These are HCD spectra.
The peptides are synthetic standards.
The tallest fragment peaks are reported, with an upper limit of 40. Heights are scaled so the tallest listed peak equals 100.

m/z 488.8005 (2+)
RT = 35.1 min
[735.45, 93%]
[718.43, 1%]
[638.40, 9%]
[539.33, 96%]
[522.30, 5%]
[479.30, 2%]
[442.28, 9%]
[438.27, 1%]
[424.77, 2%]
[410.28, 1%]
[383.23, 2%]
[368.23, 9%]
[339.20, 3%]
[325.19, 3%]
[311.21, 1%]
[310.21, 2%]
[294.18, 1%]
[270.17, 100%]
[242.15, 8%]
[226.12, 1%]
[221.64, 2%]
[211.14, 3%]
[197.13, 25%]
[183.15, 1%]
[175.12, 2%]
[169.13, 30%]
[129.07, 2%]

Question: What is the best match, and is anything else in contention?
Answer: {"GALPVPPVAR": "high"}

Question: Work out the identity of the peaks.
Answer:
- y5^2, 270.17
- y5, 539.33
- y7, 735.45
- int(PV-28), 169.13
- int(PV), 197.13
- y7^2, 368.23
- y4, 442.28
- y6, 638.40
- b3, 242.15
- y5-17, 522.30
- b4, 339.20
- int(LP), 211.14
- y1, 175.12
- b2, 129.07
- y8^2, 424.77
- int(LPV), 310.21
- a5, 410.28
- b5, 438.27
- a4, 311.21
- int(LP-28), 183.15
- y7-17, 718.43
- int(PVP), 294.18

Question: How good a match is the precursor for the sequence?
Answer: Error -0.1 ppm vs. calculated m/z 488.8006.

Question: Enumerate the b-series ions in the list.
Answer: b2, b3, b4 and b5.

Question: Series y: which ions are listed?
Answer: y1, y4, y5, y6, y7 and y8.